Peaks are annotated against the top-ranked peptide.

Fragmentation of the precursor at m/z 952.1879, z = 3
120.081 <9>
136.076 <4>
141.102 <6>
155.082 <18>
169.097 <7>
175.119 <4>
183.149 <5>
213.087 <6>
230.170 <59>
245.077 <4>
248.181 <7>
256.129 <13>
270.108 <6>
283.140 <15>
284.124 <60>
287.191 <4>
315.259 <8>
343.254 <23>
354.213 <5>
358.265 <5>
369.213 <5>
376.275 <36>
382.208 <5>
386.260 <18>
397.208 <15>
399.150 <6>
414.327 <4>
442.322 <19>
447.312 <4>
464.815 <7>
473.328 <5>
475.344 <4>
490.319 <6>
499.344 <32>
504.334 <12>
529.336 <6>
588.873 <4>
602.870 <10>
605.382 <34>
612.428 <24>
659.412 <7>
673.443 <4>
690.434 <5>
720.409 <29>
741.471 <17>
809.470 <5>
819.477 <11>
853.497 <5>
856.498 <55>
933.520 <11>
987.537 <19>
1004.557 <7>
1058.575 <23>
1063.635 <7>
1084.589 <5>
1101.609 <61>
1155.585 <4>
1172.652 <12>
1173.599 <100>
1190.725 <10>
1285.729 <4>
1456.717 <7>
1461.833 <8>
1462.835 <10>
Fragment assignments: 1173.599 b9, 1101.609 y8, 284.124 internal-ADP, 230.170 tag ion, 856.498 b6, 376.275 y1, 605.382 y3, 499.344 b3, 720.409 y4, 612.428 b4, 1058.575 b8, 987.537 b7, 155.082 internal-PG, 386.260 b2, 741.471 b5, 283.140 internal-PAN, 397.208 internal-PGEL, 504.334 y2, 1172.652 y9, 819.477 y5, 933.520 y6, 169.097 internal-AP, 1456.717 b12, 1004.557 y7, 270.108 internal-DPG, 399.150 internal-DPGE, 141.102 internal-AP-CO, 213.087 internal-DP, 358.265 a2, 382.208 internal-PANV, 1084.589 y8-NH3, 1285.729 y10, 287.191 b1, 1155.585 b9-H2O, 245.077 internal-ED
Possible peptides:
#1 (tmt)-GVIIEDMADPGELLAPANVDTQK(tmt), probability 0.90
Formula: C119[13C]8H210N28[15N]2O41S | Monoisotopic mass: 2853.5200 Da | Precursor error: +7.7 ppm | Taxon: Drosophila melanogaster | Neutral mass: 2853.542 Da | Order taken from the database: P10-E12

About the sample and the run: Source organism: Drosophila melanogaster. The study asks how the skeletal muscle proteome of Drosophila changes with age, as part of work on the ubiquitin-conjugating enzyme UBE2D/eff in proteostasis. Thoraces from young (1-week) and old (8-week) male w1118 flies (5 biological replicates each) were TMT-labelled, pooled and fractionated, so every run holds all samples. The sample: run type: fraction series; strain: w1118; material: thorax (skeletal muscle), male; mixed conditions: age 1 week and 8 weeks; fraction: 13. Cleavage enzyme: trypsin. Instrument: Orbitrap Fusion, HCD.